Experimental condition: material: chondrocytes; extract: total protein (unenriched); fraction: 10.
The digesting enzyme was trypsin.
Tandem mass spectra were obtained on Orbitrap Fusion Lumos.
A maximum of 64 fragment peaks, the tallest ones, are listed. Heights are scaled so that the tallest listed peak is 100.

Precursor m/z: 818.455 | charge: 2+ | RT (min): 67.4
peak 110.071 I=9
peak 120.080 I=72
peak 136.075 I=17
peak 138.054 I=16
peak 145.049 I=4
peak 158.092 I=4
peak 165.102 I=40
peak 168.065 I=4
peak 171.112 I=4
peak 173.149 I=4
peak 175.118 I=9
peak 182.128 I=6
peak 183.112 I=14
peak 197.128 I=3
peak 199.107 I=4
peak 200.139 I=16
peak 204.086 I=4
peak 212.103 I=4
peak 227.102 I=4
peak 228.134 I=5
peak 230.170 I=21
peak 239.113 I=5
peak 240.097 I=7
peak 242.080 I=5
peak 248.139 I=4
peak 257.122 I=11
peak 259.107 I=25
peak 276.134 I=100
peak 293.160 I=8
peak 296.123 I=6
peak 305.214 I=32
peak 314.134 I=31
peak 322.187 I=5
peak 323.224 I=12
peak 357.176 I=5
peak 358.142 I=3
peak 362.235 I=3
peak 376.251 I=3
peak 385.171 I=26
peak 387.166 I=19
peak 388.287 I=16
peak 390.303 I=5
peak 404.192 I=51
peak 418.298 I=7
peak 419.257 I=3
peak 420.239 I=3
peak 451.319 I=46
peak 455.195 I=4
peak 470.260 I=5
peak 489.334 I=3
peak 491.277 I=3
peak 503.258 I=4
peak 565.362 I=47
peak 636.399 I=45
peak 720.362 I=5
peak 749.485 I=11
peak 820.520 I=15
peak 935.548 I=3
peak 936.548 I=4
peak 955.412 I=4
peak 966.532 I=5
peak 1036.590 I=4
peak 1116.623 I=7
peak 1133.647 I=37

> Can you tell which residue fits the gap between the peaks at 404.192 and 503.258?
The two peaks differ by 99.066; this matches valine (V), residue mass 99.068.

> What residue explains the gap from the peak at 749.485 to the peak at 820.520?
A residue mass of 71.037, that of alanine (A), matches the observed gap of 71.035.

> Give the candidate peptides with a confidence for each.
FQQVPTDALANK[+304.2071] (confidence 0.99)

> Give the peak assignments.
* 120.08 = F immonium
* 171.11 = PT-CO internal
* 197.13 = VP internal
* 199.11 = PT internal
* 200.14 = QV-CO internal
* 228.13 = QV internal
* 248.14 = a2
* 257.12 = QQ internal
* 259.11 = b2-NH3
* 276.13 = b2
* 296.12 = PTD-H2O internal
* 305.21 = tag ion
* 314.13 = PTD internal
* 385.17 = PTDA internal
* 387.17 = b3-NH3
* 404.19 = b3
* 451.32 = y1
* 503.26 = b4
* 565.36 = y2
* 636.40 = y3
* 749.49 = y4
* 820.52 = y5
* 935.55 = y6
* 936.55 = y6 13C
* 1036.59 = y7
* 1116.62 = y8-NH3
* 1133.65 = y8

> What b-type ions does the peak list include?
b2, b3 and b4.

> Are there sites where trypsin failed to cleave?
None were missed.

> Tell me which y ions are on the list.
y1, y2, y3, y4, y5, y6, y7 and y8.